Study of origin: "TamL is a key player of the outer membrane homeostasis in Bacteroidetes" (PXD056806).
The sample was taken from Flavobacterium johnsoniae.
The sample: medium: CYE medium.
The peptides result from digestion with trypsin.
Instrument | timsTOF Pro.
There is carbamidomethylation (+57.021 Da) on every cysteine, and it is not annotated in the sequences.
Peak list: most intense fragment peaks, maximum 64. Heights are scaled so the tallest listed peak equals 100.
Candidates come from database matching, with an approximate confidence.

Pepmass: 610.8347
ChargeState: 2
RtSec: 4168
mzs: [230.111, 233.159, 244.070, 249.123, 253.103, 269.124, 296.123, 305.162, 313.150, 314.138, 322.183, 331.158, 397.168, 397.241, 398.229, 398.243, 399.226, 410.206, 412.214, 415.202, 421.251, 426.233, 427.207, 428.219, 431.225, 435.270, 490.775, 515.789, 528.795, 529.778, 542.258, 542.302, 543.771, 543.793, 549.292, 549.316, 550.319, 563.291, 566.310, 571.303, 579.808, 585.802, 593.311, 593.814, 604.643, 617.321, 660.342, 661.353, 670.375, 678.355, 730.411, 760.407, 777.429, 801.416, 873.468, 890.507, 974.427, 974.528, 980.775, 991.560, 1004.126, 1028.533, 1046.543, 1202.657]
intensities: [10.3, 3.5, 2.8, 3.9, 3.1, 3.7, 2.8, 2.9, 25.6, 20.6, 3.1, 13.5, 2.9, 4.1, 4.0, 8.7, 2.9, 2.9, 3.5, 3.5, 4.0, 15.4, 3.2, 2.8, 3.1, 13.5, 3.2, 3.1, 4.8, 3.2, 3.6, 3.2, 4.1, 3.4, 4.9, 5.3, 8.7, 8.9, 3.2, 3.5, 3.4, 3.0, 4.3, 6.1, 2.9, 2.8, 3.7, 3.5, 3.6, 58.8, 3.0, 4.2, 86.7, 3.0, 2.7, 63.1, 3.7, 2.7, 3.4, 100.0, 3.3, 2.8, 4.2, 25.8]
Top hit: TQTIVENLFR, 0.99
Molecular formula: C54H89N15O17; Error: -1.0 ppm; Bonds covered: 8 of 9; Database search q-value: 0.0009; Measured neutral mass: 1219.655 Da; Peptide ends: one end was not made by the enzyme
Peaks accounted for: 322.183 -> y2 | 435.270 -> y3 | 549.316 -> y4 | 678.355 -> y5 | 777.429 -> y6 | 890.507 -> y7 | 991.560 -> y8 | 230.111 -> b2 | 331.158 -> b3 | 1046.543 -> b9 | 305.162 -> y2-NH3 | 660.342 -> y5-H2O | 760.407 -> y6-NH3 | 873.468 -> y7-NH3 | 974.528 -> y8-NH3 | 313.150 -> b3-H2O | 314.138 -> b3-NH3 | 426.233 -> b4-H2O | 1028.533 -> b9-H2O